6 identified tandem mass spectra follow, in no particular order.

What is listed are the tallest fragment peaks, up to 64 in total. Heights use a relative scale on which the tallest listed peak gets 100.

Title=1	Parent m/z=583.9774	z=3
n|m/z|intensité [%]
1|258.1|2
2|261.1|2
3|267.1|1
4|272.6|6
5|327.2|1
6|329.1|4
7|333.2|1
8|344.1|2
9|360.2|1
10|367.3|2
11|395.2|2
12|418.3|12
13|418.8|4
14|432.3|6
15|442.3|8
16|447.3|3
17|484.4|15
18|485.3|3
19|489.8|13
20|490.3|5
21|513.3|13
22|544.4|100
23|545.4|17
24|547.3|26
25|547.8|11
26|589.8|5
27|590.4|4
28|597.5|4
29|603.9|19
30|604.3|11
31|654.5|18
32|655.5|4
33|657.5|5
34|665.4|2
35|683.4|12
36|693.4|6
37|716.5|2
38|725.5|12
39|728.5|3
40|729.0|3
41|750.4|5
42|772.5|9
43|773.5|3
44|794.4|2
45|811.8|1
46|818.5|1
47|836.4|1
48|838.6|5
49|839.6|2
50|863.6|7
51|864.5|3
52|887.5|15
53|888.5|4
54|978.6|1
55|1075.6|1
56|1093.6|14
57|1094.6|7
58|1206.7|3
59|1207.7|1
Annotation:
ion	m/z
y5	447.3
y6	544.4
y6²⁺	272.6
y7	657.5
y8	772.5
y9	887.5
y14²⁺	728.5
b5	693.4
b6	750.4
b7	863.6
b7²⁺	432.3
b8	978.6
b8²⁺	489.8
b9	1093.6
b9²⁺	547.3
b10	1206.7
b10²⁺	603.9
y6 iso1	545.4
y8 iso1	773.5
b7 iso1	864.5
y9 iso1	888.5
b9 iso1	1094.6
b10 iso1	1207.7
Peptide matches:
1. FFREIGIDDLPSVGGK (99%)
Intensity explained: 61%

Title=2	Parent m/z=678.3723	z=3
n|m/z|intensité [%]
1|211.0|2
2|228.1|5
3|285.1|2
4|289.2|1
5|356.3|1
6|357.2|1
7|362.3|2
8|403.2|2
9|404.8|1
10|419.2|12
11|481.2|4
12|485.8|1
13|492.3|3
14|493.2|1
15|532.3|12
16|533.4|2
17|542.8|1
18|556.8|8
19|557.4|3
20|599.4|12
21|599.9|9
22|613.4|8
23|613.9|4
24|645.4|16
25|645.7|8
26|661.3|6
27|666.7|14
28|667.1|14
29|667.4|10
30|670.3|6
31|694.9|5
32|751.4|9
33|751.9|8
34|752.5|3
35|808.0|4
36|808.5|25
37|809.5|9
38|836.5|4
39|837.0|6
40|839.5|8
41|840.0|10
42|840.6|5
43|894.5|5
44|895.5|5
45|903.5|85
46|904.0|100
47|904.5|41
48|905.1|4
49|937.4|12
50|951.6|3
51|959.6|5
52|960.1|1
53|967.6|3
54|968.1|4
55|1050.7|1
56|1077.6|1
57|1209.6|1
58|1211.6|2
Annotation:
ion	m/z
y3	362.3
y4	419.2
y5	532.3
y6	645.4
y7	808.5
y9	1050.7
y14²⁺	839.5
y16²⁺	903.5
y17²⁺	967.6
y17³⁺	645.7
b2	228.1
b3	285.1
b4	356.3
b6	613.4
b9²⁺	492.3
b10²⁺	556.8
b12²⁺	694.9
b13²⁺	751.4
b14²⁺	808.0
b15²⁺	836.5
y16-H2O²⁺	894.5
y5 iso1	533.4
Peptide matches:
1. VQGAEQTLREIYLIGNTK (99%)
Intensity explained: 42%

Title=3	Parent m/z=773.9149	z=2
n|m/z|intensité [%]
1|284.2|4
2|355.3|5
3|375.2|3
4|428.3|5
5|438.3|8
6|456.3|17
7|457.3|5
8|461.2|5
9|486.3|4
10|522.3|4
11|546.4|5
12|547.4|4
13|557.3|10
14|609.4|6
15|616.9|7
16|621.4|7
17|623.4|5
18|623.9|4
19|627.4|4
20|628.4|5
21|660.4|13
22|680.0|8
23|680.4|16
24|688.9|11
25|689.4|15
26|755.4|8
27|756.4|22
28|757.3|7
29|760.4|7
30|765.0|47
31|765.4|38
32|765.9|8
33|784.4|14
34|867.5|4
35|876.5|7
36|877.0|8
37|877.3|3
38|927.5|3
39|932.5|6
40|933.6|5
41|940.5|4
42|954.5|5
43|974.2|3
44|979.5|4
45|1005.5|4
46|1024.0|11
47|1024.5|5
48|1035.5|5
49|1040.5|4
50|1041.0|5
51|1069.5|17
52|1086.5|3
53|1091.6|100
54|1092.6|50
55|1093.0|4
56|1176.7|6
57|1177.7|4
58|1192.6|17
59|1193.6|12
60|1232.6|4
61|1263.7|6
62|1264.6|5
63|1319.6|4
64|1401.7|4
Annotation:
ion	m/z
y3	375.2
y4	522.3
y5	609.4
y6	680.4
y10	1091.6
y10²⁺	546.4
y11	1192.6
y12	1263.7
y13²⁺	688.9
b3	284.2
b4	355.3
b5	456.3
b9	867.5
b5-H2O	438.3
a5	428.3
parent-H2O²⁺	765.0
b5 iso1	457.3
y10 iso1	1092.6
y11 iso1	1193.6
y12 iso1	1264.6
Peptide matches:
1. AVLATPSNLASFAER (99%)
Intensity explained: 51%
From protein: Large ribosomal subunit protein bL9 (rplI, A0A1E7YY28)
Organism: Acidithiobacillus caldus

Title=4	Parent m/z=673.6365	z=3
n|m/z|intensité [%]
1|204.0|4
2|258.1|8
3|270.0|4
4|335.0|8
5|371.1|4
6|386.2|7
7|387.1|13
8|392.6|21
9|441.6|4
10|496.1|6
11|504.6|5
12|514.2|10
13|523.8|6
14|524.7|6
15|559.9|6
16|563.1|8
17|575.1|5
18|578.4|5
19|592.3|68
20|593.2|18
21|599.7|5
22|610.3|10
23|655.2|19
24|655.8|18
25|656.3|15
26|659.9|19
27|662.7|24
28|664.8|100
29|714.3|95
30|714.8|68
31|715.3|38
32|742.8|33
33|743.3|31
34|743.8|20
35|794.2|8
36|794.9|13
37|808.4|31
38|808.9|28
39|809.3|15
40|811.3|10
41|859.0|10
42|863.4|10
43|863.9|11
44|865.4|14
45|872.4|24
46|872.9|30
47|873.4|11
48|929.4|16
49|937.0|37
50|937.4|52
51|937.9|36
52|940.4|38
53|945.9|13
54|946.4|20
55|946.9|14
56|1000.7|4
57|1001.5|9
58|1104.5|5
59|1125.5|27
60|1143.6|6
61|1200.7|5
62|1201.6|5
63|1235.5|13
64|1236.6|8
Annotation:
ion	m/z
y5	592.3
y8	865.4
y11	1235.5
y14²⁺	811.3
b2	270.0
b5²⁺	335.0
b6²⁺	392.6
b12²⁺	714.3
b13²⁺	742.8
b14²⁺	808.4
b15²⁺	872.4
b16²⁺	937.0
y2-H2O	258.1
y3-H2O	386.2
y3-NH3	387.1
y5-NH3	575.1
y10-NH3	1104.5
b8-H2O²⁺	504.6
b15-H2O²⁺	863.4
a3	371.1
y5 iso1	593.2
y11 iso1	1236.6
Peptide matches:
1. (ac)-ARENRDNQQSADGMQEK (99%)
Intensity explained: 36%
From protein: Small ribosomal subunit protein uS5 (rpsE, A0A1E7YTW7)
Organism: Acidithiobacillus caldus

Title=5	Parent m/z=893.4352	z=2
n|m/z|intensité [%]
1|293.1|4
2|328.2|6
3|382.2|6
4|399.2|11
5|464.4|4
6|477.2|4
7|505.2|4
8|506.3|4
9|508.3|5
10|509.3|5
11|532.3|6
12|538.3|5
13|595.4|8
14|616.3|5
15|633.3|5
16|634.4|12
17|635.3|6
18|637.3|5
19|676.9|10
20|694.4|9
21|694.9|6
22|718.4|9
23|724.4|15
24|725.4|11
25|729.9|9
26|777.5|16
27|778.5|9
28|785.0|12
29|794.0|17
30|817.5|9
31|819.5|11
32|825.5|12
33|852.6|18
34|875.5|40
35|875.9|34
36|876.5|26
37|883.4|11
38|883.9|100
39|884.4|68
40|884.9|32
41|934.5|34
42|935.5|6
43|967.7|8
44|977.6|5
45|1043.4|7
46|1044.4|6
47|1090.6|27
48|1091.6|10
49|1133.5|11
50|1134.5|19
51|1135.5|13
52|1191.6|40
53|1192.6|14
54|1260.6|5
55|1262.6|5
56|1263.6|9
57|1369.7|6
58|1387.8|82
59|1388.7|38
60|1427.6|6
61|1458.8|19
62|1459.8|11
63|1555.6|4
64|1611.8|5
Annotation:
ion	m/z
y4	532.3
y6	718.4
y7	819.5
y8	934.5
y10	1090.6
y11	1191.6
y13	1387.8
y13²⁺	694.4
y14	1458.8
y14²⁺	729.9
y15²⁺	794.0
b3	328.2
b4	399.2
b6	595.4
b9	852.6
b10	967.7
b14	1369.7
b16	1611.8
y9-H2O²⁺	508.3
y15-H2O²⁺	785.0
b4-NH3	382.2
parent-H2O²⁺	884.4
y8 iso1	935.5
y10 iso1	1091.6
y11 iso1	1192.6
y13 iso1	1388.7
y14 iso1	1459.8
Peptide matches:
1. AQQAPVTGVDTADDLER (99%)
Intensity explained: 50%
From protein: 3-deoxy-manno-octulosonate cytidylyltransferase (kdsB, A0A1E7YYF8)
Organism: Acidithiobacillus caldus

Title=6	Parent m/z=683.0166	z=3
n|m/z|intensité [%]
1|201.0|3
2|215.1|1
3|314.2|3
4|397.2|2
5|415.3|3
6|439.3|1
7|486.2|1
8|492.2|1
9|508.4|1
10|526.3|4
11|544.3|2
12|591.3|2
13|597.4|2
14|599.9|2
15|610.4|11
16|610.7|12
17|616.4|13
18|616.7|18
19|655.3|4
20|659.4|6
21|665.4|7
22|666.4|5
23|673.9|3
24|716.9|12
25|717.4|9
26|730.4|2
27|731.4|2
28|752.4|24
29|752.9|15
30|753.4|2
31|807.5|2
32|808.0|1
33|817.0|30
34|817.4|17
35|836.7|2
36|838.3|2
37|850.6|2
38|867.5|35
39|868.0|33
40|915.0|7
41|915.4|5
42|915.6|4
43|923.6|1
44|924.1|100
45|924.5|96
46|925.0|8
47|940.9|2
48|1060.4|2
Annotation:
ion	m/z
y12²⁺	659.4
y13²⁺	716.9
y14²⁺	752.4
y15²⁺	817.0
y16²⁺	867.5
y17²⁺	924.1
y17³⁺	616.4
b2	201.0
b3	314.2
b4	415.3
b7	730.4
y17-H2O²⁺	915.0
y17-H2O³⁺	610.4
b5-H2O	526.3
b6-H2O	597.4
Peptide matches:
1. TVLTEADGDMEAAVDLLRK (90%)
Intensity explained: 49%
From protein: Elongation factor Ts (tsf, A0A1E7YJL2)
Organism: Acidithiobacillus caldus

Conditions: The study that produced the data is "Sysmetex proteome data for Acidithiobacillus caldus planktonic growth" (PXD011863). Organism(s): Acidithiobacillus caldus. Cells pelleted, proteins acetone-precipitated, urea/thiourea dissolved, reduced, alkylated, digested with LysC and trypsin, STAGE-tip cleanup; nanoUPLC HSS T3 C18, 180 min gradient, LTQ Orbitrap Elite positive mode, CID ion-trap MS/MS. Digestion enzyme: trypsin. The spectra were recorded on LTQ Orbitrap Elite. Expect fragment mass errors of up to 0.5 m/z.